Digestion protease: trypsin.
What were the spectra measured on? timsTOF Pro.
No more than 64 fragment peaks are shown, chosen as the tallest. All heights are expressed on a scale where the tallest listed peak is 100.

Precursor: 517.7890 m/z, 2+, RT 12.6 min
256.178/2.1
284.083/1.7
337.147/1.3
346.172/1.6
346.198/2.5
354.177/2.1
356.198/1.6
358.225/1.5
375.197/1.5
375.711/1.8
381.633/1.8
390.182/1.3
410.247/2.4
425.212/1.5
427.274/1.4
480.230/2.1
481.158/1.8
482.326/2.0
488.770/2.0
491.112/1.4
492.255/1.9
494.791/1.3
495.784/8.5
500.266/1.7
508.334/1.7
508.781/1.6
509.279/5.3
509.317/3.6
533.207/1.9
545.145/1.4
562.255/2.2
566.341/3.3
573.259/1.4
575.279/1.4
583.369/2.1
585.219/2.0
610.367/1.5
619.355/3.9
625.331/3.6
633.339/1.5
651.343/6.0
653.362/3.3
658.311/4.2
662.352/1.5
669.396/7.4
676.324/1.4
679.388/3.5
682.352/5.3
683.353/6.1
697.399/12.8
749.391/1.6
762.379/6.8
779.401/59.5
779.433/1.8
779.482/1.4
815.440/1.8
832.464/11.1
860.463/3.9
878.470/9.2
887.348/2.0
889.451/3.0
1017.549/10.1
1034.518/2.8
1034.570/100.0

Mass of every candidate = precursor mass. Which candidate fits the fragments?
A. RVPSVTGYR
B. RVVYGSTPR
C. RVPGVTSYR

It is C, RVPGVTSYR.

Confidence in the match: firm
Fragment annotation:
- b2, 256.178
- b4, 410.247
- y3, 425.212
- precursor-H2O++, 508.781
- precursor-NH3++, 509.279
- b5, 509.317
- b6, 610.367
- y5, 625.331
- b7-H2O, 679.388
- y6, 682.352
- b7, 697.399
- y7-NH3, 762.379
- y7, 779.401
- a8, 832.464
- b8, 860.463
- y8, 878.470
- precursor, 1034.570